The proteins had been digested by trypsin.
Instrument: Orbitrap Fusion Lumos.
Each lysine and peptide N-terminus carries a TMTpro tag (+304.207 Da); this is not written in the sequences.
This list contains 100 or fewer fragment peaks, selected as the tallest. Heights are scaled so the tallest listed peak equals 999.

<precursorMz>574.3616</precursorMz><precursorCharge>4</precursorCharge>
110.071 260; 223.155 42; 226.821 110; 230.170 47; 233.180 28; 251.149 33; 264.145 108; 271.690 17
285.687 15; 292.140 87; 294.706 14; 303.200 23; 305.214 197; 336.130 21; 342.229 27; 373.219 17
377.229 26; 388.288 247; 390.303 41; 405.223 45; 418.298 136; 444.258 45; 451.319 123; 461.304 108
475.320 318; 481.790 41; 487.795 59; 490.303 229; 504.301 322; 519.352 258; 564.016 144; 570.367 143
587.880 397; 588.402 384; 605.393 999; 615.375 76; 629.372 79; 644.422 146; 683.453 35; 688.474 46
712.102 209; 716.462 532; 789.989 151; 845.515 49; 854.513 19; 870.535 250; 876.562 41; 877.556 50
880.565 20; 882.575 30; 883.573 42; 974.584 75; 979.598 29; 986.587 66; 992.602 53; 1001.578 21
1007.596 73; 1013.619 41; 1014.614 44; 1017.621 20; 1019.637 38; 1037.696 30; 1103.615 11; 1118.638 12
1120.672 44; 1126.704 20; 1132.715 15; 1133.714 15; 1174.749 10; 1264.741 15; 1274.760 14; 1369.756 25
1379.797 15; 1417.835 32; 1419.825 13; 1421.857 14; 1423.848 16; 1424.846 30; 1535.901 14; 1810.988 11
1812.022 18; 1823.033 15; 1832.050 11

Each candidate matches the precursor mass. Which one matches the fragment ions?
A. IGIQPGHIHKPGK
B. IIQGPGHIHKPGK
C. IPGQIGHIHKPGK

Select A (IGIQPGHIHKPGK). b and y ions matched: 21 for A, 19 for B and 17 for C.

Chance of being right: 99%
Peak identities: {"605.393": "y3", "716.462": "b4", "587.880": "y5++", "588.402": "b3", "504.301": "b7++", "475.320": "b2", "110.071": "immonium H", "519.352": "y4++", "870.535": "b6", "305.214": "whole tag", "789.989": "y9++", "644.422": "y6++", "564.016": "b10+++", "570.367": "HK internal", "418.298": "b1", "451.319": "y1", "292.140": "PGH internal", "629.372": "b9++", "615.375": "b12+++", "974.584": "PGHIHK internal", "1007.596": "b7", "845.515": "b10++", "405.223": "PGHI internal", "1120.672": "b8", "223.155": "HI-CO internal", "390.303": "a1", "683.453": "IHK internal", "251.149": "HI internal", "1037.696": "y4", "979.598": "a7", "303.200": "y3++", "1174.749": "y5"}